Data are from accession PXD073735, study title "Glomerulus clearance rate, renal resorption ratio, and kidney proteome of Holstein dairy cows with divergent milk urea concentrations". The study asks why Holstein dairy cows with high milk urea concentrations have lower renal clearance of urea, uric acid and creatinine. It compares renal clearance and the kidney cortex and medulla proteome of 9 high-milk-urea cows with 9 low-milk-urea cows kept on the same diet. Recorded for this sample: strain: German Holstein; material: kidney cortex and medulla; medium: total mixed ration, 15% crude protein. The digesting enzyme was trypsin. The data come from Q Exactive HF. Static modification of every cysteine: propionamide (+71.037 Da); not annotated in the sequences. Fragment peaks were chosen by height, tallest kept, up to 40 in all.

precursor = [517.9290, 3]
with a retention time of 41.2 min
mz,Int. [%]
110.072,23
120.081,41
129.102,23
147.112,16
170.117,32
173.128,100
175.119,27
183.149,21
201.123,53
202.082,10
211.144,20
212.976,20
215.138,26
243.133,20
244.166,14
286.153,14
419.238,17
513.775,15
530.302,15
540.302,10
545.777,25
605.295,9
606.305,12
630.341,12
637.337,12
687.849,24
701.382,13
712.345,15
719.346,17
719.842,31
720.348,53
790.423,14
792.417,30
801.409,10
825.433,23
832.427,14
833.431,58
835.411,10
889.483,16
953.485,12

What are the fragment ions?
  175.119 y1 +R
  530.302 y4 +QLN
  790.423 y6 +LM(ox)
  953.485 y7 +Y
  545.777 y8++ +H
  719.842 y11++ +SNF
  201.123 b2 +IS
  889.483 y7-CH4SO
  513.775 y8-CH4SO++
  687.849 y11-CH4SO++
  173.128 a2
  110.072 immonium H
  120.081 immonium F
  720.348 y11++ iso1

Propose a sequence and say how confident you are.
ISNFHYLM(ox)QLNR
Confidence in the match: very strong
Not ruled out: none

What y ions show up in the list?
y1, y4, y6, y7, y8 and y11.

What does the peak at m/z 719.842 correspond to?
The ion y11++ gives the peak at m/z 719.842; it corresponds to the last 11 residues (SNFHYLMQLNR), charge 2+.

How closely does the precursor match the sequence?
-0.8 ppm, based on a calculated m/z of 517.9294.